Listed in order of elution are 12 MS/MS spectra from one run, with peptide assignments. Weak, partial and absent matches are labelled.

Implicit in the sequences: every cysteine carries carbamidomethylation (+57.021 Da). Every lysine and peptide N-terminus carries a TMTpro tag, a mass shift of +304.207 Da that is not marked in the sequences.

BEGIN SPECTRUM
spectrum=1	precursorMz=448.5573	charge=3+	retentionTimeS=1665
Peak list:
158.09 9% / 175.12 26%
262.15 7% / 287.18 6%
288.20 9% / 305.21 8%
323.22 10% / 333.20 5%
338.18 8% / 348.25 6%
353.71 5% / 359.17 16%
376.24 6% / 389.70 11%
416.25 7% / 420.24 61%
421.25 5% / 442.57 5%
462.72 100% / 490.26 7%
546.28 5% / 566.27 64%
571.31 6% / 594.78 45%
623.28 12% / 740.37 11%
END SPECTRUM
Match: DSRDPMYR, 70%
Measured neutral mass: 1342.650 Da
Peak labels: 175.12 y1, 338.18 y2, 566.27 y4, 462.72 y7++, 420.24 b1, 389.70 b4++, 158.09 y1-NH3, 359.17 int SRD, 305.21 whole tag

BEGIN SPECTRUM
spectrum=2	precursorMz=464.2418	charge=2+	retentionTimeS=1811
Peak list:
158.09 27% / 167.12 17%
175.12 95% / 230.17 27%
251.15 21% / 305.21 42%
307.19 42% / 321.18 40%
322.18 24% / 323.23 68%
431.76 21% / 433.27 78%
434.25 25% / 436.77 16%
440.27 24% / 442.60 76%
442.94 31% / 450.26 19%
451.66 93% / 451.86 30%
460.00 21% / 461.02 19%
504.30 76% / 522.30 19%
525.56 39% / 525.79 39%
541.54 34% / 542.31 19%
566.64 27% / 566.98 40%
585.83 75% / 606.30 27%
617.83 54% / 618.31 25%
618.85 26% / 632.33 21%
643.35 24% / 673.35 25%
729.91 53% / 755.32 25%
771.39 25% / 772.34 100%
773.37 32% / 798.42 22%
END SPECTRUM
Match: unassigned
Measured neutral mass: 926.469 Da

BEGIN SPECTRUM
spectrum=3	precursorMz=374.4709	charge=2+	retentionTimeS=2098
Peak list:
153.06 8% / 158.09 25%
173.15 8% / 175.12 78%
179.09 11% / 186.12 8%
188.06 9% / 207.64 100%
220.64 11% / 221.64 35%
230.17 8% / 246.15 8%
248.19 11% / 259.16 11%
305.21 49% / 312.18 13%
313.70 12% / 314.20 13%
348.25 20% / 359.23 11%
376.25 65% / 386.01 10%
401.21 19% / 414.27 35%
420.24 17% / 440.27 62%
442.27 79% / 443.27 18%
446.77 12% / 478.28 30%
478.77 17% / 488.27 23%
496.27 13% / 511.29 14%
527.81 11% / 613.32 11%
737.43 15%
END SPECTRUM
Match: unassigned
Measured neutral mass: 746.927 Da

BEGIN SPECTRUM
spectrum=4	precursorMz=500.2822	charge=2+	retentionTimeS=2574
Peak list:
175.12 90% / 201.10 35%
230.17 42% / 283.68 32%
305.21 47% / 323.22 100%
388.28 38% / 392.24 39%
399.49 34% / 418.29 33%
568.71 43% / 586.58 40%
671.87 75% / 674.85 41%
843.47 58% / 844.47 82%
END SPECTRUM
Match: no reliable match
Measured neutral mass: 998.550 Da

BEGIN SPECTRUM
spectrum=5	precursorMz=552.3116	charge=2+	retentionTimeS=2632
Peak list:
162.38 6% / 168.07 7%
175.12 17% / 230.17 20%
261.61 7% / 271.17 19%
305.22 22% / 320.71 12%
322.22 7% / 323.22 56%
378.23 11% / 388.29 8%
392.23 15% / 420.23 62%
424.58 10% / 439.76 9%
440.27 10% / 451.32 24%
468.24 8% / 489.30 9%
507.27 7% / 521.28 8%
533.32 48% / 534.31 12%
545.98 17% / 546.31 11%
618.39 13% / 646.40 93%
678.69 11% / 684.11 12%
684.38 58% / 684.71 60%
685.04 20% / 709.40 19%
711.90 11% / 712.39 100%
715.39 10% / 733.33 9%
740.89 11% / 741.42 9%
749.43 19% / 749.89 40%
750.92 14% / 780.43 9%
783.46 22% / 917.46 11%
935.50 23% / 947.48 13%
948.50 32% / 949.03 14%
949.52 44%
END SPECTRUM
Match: unassigned
Measured neutral mass: 1102.609 Da

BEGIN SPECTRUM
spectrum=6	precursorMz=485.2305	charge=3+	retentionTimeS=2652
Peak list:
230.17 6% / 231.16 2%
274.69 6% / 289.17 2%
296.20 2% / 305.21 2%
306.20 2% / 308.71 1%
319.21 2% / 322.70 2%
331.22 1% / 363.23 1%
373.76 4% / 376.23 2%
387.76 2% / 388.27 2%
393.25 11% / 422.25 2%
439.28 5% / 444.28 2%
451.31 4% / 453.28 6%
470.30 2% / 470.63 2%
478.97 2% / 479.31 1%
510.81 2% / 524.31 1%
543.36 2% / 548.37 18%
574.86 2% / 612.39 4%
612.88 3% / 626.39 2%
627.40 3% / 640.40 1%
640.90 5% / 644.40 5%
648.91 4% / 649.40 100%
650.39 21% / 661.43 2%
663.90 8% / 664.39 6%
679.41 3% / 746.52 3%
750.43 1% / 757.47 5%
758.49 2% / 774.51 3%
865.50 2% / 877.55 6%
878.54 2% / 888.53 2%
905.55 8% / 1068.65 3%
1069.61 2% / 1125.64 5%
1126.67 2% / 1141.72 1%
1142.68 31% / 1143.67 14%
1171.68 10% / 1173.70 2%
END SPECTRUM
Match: none found
Measured neutral mass: 1452.670 Da

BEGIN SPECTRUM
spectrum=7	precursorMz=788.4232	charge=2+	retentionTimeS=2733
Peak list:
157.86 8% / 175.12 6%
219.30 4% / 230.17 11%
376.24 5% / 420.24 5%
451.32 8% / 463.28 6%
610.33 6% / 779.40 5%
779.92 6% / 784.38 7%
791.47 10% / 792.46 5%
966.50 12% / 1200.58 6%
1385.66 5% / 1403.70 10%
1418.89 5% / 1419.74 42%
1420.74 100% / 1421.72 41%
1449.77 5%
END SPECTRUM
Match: unassigned
Measured neutral mass: 1574.832 Da

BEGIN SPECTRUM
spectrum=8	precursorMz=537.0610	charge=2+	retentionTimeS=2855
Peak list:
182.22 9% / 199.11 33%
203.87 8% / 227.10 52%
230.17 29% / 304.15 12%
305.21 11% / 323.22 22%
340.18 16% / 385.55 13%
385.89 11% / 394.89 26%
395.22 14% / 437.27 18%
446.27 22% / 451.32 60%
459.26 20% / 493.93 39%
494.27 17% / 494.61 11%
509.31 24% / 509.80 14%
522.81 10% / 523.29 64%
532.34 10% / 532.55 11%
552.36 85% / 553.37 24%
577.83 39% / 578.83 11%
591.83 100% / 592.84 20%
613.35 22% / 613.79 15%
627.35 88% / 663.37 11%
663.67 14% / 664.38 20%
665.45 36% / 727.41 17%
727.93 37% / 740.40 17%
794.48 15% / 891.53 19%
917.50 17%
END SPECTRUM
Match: no peptide assigned
Measured neutral mass: 1072.107 Da

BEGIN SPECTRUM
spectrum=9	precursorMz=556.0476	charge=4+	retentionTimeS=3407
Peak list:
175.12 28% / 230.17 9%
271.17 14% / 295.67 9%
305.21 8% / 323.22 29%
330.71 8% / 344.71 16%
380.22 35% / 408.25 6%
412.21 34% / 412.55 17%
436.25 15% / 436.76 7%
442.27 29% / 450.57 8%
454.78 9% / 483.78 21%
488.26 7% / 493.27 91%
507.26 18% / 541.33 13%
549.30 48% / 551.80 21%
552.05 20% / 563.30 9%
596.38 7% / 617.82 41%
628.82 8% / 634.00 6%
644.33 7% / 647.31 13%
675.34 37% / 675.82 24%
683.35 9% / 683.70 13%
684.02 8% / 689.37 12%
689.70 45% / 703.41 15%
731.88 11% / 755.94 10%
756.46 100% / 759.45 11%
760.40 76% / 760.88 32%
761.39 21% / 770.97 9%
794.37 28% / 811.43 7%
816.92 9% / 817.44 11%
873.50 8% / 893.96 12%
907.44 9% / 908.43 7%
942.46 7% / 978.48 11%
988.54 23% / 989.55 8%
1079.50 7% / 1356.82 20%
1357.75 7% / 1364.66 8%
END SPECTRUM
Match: no confident match
Measured neutral mass: 2220.161 Da

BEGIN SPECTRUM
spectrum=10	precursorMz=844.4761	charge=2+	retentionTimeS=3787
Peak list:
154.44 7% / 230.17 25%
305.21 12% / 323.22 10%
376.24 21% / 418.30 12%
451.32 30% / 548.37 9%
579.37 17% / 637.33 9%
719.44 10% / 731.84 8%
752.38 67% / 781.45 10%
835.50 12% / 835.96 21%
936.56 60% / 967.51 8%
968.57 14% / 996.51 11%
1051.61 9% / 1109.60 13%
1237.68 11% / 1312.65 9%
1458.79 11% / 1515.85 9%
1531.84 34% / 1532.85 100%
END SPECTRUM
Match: AFNDPFIQK, 85%
Measured neutral mass: 1686.938 Da
Peak labels: 451.32 y1, 579.37 y2, 1051.61 y6, 752.38 b4, 996.51 b6, 1109.60 b7, 835.50 precursor-H2O++, 835.96 precursor-NH3++

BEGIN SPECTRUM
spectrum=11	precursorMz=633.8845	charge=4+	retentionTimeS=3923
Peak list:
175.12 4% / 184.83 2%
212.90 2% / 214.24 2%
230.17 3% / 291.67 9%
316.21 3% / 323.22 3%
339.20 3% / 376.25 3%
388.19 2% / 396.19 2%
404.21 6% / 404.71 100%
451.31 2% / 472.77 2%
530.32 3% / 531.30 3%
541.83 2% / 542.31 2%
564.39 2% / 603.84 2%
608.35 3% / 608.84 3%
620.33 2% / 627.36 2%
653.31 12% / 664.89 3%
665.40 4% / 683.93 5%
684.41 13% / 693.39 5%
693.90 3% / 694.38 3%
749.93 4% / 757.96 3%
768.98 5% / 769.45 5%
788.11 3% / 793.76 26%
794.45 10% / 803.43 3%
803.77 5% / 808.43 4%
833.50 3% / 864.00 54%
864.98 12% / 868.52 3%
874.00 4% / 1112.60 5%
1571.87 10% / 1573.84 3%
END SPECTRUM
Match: no confident match
Measured neutral mass: 2531.509 Da

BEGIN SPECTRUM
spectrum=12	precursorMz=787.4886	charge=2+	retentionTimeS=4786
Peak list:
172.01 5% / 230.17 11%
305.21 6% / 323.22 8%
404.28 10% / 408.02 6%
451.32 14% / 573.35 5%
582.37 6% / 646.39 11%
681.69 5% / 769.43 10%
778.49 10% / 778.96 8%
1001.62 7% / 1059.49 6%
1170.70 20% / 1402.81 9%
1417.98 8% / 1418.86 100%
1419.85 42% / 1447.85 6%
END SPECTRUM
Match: not identified
Measured neutral mass: 1572.963 Da

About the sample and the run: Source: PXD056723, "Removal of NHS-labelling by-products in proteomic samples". Organisms in this study: Homo sapiens and Bos taurus. The study develops a post-labelling treatment to reverse over-labelling of serine, threonine and tyrosine residues by NHS-ester isobaric (TMT) reagents, aiming to improve identification and quantitation. A BSA/casein digest was treated with methanol, ammonium hydroxide, hydroxylamine or methylamine, and TMTpro-labelled Expi293 human cell peptides were quenched with Tris, hydroxylamine or methylamine, then pooled and phospho-enriched to test compatibility with phosphopeptides. Experimental condition: strain: Expi293; material: cell line tryptic peptides; treatment: Tris quench. The sample was digested using trypsin. MS instrument: Orbitrap Ascend | fragmentation: HCD.